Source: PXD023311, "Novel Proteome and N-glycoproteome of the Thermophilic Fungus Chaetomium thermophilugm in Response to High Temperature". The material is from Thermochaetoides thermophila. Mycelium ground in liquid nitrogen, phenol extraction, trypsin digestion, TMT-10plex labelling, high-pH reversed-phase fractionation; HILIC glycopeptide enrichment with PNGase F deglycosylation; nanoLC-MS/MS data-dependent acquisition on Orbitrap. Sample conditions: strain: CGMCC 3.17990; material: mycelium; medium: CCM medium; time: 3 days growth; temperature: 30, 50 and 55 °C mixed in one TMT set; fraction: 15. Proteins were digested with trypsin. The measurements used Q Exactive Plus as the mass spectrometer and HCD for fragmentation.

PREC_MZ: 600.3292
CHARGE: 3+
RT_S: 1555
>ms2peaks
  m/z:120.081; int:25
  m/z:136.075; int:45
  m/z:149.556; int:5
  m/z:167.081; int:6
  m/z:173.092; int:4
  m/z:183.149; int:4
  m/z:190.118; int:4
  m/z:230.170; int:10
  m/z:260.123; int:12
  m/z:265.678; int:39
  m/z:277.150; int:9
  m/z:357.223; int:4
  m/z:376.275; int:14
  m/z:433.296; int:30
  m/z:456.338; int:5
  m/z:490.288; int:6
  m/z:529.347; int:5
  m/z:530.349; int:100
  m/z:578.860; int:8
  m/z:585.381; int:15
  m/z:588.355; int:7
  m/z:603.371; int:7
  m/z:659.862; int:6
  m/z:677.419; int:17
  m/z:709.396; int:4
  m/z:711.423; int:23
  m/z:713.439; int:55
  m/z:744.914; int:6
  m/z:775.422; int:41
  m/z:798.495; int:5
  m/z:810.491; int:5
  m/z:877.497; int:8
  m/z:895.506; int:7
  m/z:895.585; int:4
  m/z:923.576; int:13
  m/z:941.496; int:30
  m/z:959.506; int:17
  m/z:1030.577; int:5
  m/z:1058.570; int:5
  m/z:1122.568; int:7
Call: (tmt)-M(ox)ILGDPSYFPGK(tmt) (prob. 99%)
Mods: a TMT 6/10/11-plex tag on the N-terminus, oxidation on M1 and a TMT 6/10/11-plex tag on K12
Calculated monoisotopic mass: 1797.9741 Da
Share of listed intensity explained: 68%
Backbone bonds with an ion: 8 of 11
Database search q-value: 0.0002
Protein: Rab GDP dissociation inhibitor (CTHT_0029670, G0S8F2)
Residues: 299-310
Observed mass: 1797.966 Da
Residues the ladder does not order: M1-I2, G4-D5, P6-S7
Assignments: 120.081 -> imm. F, 136.075 -> imm. Y, 230.170 -> intact tag, 265.678 -> y_3++, 376.275 -> y_1, 433.296 -> y_2, 490.288 -> b_2, 530.349 -> y_3, 603.371 -> b_3, 677.419 -> y_4, 711.423 -> b_5-CH4SO, 775.422 -> b_5, 895.506 -> b_7-CH4SO, 941.496 -> b_7-H2O, 959.506 -> b_7, 1058.570 -> b_8-CH4SO, 1122.568 -> b_8